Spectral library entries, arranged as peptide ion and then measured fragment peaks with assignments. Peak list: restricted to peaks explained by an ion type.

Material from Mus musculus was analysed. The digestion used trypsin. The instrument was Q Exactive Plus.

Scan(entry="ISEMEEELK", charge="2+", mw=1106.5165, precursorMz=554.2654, peak_mz=np.array([84.045, 84.081, 86.097, 102.055, 104.053, 129.102, 130.086, 147.112, 173.128, 183.112, 189.086, 201.123, 217.081, 241.080, 259.091, 260.196, 261.089, 312.154, 371.228, 388.134, 389.237, 390.131, 477.162, 500.271, 518.280, 519.172, 647.327, 778.361, 889.395, 907.404, 994.435]), RelativeIntensity=np.array([0.039, 0.062, 1.000, 0.079, 0.033, 0.096, 0.042, 0.083, 0.168, 0.054, 0.027, 0.111, 0.038, 0.032, 0.044, 0.066, 0.035, 0.037, 0.032, 0.036, 0.029, 0.030, 0.012, 0.011, 0.049, 0.029, 0.054, 0.127, 0.043, 0.105, 0.227]), ion=["Imm-E-H2O", "Imm-K-NH3", "Imm-L/I", "Imm-E", "Imm-M", "y1-H2O", "y1-NH3", "y1", "a2", "b2-H2O", "int. SE-CO", "b2", "int. SE", "int. EE-H2O", "int. EE", "y2", "int. EM", "b3-H2O", "y3-H2O", "int. EEE", "y3", "int. EME", "int. SEME", "y4-H2O", "y4", "int. EMEE", "y5", "y6", "y7-H2O", "y7", "y8"])
Confidence: very high

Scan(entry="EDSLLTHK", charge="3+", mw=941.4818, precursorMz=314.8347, peak_mz=np.array([74.060, 84.045, 84.081, 86.097, 88.040, 102.055, 110.071, 129.102, 130.086, 147.112, 173.128, 175.071, 193.113, 201.123, 203.066, 227.066, 239.113, 249.655, 266.161, 284.171, 306.198, 334.187, 349.714, 352.195, 367.208, 385.218, 480.291, 498.302, 611.386]), RelativeIntensity=np.array([0.039, 0.422, 0.116, 1.000, 0.076, 0.074, 0.132, 0.067, 0.041, 0.087, 0.358, 0.052, 0.027, 0.083, 0.031, 0.077, 0.192, 0.090, 0.078, 0.126, 0.029, 0.026, 0.032, 0.040, 0.042, 0.240, 0.047, 0.188, 0.033]), ion=["y1(2+)", "Imm-E-H2O", "Imm-K-NH3", "Imm-L/I", "Imm-D", "a1", "Imm-H", "y1-H2O", "y1-NH3", "y1", "int. SL-CO", "int. DS-CO", "y3(2+)", "int. SL", "int. DS", "b2-H2O", "int. TH", "y4(2+)", "y2-H2O", "y2", "y5(2+)", "int. LTH-H2O", "y6(2+)", "int. LTH", "y3-H2O", "y3", "y4-H2O", "y4", "y5"])
Confidence: very high

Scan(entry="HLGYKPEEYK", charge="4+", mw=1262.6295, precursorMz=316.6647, peak_mz=np.array([70.066, 74.060, 84.045, 84.081, 86.097, 102.055, 110.071, 129.102, 130.086, 136.075, 143.117, 147.112, 171.113, 223.155, 251.149, 290.160, 308.172, 310.176, 348.695]), RelativeIntensity=np.array([0.242, 0.042, 0.189, 0.390, 1.000, 0.184, 0.225, 0.339, 0.207, 0.240, 0.213, 0.263, 0.057, 0.077, 0.130, 0.086, 0.042, 0.040, 0.028]), ion=["Imm-P", "y1(2+)", "Imm-E-H2O", "Imm-K-NH3", "Imm-L/I", "Imm-E", "Imm-H", "y1-H2O", "y1-NH3", "Imm-Y", "int. LG-CO", "y1", "int. LG", "a2", "b2", "b3-H2O", "b3", "y2", "b6(2+)"])
Confidence: high

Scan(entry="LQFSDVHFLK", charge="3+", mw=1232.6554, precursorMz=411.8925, peak_mz=np.array([86.097, 101.071, 110.071, 120.081, 129.102, 130.086, 147.112, 203.066, 207.112, 225.124, 235.106, 237.133, 242.150, 257.139, 260.196, 272.666, 285.133, 322.199, 332.123, 350.133, 352.162, 379.711, 384.201, 407.264, 423.228, 439.193, 496.765, 499.227, 544.324, 551.785, 552.283, 643.389, 758.418, 845.452]), RelativeIntensity=np.array([1.000, 0.024, 0.177, 0.817, 0.168, 0.125, 0.222, 0.015, 0.115, 0.085, 0.039, 0.015, 0.129, 0.018, 0.088, 0.053, 0.101, 0.065, 0.017, 0.018, 0.040, 0.021, 0.038, 0.169, 0.098, 0.070, 0.018, 0.043, 0.148, 0.040, 0.063, 0.088, 0.121, 0.190]), ion=["Imm-L/I", "Imm-Q", "Imm-H", "Imm-F", "y1-H2O", "y1-NH3", "y1", "int. SD", "int. FS-CO", "b2-NH3", "int. FS", "int. VH", "b2", "int. HF-CO", "y2", "y4(2+)", "int. HF", "y5(2+)", "int. FSD-H2O", "int. FSD", "int. DVH", "y6(2+)", "int. VHF", "y3", "y7(2+)", "int. SDVH", "y8(2+)", "int. DVHF", "y4", "y9-H2O(2+)", "y9-NH3(2+)", "y5", "y6", "y7"])
Confidence: very high

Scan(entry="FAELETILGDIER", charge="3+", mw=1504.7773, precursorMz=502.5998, peak_mz=np.array([120.081, 158.093, 175.119, 191.118, 201.087, 215.139, 219.112, 243.134, 304.161, 314.168, 348.152, 417.245, 443.214, 461.238, 532.273, 572.267, 589.293, 673.316, 691.328, 702.377]), RelativeIntensity=np.array([0.208, 0.026, 0.186, 0.074, 0.044, 0.083, 0.109, 0.038, 0.044, 0.030, 0.144, 0.328, 0.028, 0.086, 0.157, 0.038, 1.000, 0.126, 0.044, 0.450]), ion=["Imm-F", "y1-NH3", "y1", "a2", "int. AE", "int. TI", "b2", "int. EL", "y2", "int. AEL", "b3", "y3", "int. AELE", "b4", "y4", "b5-H2O", "y5", "b6-H2O", "b6", "y6"])
Confidence: very high